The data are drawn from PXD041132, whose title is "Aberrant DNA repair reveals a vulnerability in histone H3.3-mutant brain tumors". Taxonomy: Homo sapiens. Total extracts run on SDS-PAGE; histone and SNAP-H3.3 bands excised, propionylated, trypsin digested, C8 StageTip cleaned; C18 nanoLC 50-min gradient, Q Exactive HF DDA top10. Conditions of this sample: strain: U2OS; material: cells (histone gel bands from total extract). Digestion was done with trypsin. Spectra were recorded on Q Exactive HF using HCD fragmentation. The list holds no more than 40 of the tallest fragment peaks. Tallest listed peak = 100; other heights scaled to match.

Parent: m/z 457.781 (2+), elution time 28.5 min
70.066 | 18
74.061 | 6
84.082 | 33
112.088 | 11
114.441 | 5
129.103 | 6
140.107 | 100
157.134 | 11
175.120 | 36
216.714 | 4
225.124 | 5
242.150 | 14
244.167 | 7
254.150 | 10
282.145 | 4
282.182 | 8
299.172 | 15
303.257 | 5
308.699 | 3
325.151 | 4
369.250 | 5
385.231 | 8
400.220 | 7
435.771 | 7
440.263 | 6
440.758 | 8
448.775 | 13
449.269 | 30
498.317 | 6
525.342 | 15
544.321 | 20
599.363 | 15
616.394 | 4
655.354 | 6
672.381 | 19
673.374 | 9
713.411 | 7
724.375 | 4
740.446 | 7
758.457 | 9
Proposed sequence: K[Propionyl]NTLARR
Reliability: 0.75
Next best: [Propionyl]-KNTLARR, 0.05; something else, 0.20
Neutral mass: 913.547 Da
Peaks accounted for for the first candidate: imm T at 74.06, imm R-NH3 at 112.09, a1 at 157.13, y1 at 175.12, b2-NH3 at 282.15, b2 at 299.17, y5++ at 308.70, y3-NH3 at 385.23, b3 at 400.22, precursor-H2O++ at 448.78, precursor-NH3++ at 449.27, y4-NH3 at 498.32, y5-NH3 at 599.36, y5 at 616.39, y6-NH3 at 713.41, b6 at 740.45